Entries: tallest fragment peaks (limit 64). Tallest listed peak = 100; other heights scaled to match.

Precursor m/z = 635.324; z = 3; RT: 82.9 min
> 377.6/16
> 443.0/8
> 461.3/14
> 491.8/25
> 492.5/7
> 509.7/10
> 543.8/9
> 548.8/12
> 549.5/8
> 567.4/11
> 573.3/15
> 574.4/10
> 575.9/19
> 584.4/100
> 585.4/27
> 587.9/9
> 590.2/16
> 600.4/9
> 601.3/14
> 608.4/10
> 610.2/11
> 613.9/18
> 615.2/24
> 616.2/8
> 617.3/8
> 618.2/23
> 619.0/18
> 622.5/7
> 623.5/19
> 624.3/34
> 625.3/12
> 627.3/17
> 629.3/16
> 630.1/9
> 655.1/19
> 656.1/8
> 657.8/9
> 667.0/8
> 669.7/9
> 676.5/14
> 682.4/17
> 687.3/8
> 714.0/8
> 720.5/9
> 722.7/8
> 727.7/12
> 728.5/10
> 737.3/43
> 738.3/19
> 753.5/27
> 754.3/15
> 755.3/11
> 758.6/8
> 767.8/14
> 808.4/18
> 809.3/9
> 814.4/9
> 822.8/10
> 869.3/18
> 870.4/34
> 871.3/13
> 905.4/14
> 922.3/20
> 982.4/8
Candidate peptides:
  (cam)-HEAFLVDLNAFENSIK (prob. 0.35)
  H(cam)EAFLVDLNAFENSIK (prob. 0.25)
  HE(cam)AFLVDLNAFENSIK (prob. 0.05)
  none of these (prob. 0.35)
Same sequence; the site is what is uncertain.
Neutral mass: 1902.950 Da
Assigned peaks under the best match:
> 377.6/16 = b6++
> 443.0/8 = ?
> 461.3/14 = ?
> 491.8/25 = b8++
> 492.5/7 = ?
> 509.7/10 = ?
> 543.8/9 = ?
> 548.8/12 = b9++
> 549.5/8 = ?
> 567.4/11 = ?
> 573.3/15 = ?
> 574.4/10 = ?
> 575.9/19 = ?
> 584.4/100 = b10++
> 585.4/27 = ?
> 587.9/9 = ?
> 590.2/16 = y5
> 600.4/9 = ?
> 601.3/14 = ?
> 608.4/10 = ?
> 610.2/11 = ?
> 613.9/18 = ?
> 615.2/24 = ?
> 616.2/8 = ?
> 617.3/8 = ?
> 618.2/23 = ?
> 619.0/18 = ?
> 622.5/7 = ?
> 623.5/19 = ?
> 624.3/34 = ?
> 625.3/12 = ?
> 627.3/17 = ?
> 629.3/16 = ?
> 630.1/9 = ?
> 655.1/19 = ?
> 656.1/8 = ?
> 657.8/9 = b11++
> 667.0/8 = ?
> 669.7/9 = ?
> 676.5/14 = ?
> 682.4/17 = ?
> 687.3/8 = ?
> 714.0/8 = ?
> 720.5/9 = ?
> 722.7/8 = ?
> 727.7/12 = ?
> 728.5/10 = ?
> 737.3/43 = y6
> 738.3/19 = y6 iso1
> 753.5/27 = ?
> 754.3/15 = ?
> 755.3/11 = ?
> 758.6/8 = ?
> 767.8/14 = ?
> 808.4/18 = y7
> 809.3/9 = y7 iso1
> 814.4/9 = ?
> 822.8/10 = b14++
> 869.3/18 = b7
> 870.4/34 = b15-H2O++
> 871.3/13 = ?
> 905.4/14 = ?
> 922.3/20 = y8
> 982.4/8 = b8

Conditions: For digestion, trypsin was used. The technique used to fragment the peptides was CID. The fragment scans are low resolution (about ±0.5 m/z).